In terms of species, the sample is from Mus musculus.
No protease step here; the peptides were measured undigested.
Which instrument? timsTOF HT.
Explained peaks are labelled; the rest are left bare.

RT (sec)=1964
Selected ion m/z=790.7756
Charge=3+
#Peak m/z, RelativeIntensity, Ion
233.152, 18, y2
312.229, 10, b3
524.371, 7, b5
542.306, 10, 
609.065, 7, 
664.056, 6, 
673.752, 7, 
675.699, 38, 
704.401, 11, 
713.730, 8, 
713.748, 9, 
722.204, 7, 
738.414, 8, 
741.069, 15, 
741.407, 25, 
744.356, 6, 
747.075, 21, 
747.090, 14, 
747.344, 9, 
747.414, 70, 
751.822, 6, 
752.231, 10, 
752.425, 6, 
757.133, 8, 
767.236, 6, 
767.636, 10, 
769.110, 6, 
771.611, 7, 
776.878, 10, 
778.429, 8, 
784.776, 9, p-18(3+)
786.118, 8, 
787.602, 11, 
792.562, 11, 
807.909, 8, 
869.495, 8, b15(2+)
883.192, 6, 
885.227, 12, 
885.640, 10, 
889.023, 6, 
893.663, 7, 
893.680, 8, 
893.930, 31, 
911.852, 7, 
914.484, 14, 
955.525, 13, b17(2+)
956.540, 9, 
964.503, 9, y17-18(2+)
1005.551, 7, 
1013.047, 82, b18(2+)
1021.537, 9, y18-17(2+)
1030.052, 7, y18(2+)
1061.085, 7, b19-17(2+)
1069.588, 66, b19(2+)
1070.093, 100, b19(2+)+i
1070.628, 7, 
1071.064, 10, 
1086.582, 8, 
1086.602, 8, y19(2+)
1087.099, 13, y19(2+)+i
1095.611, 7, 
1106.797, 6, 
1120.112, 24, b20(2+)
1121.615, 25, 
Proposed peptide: VVLLVINHKYRNSSNTADITI
P(correct): 90%
Mods: none
Error: -0.7 ppm
Intensity explained: 41%
Bonds covered: 8 of 20
Protein match: Cell cycle control protein 50A (Tmem30a, Q8VEK0)
Protein positions: 344-364
Taxon: Mus musculus
Neutral mass: 2369.305 Da
Order not fixed by the main ion series: L4-V5, I6-N15, T16-A17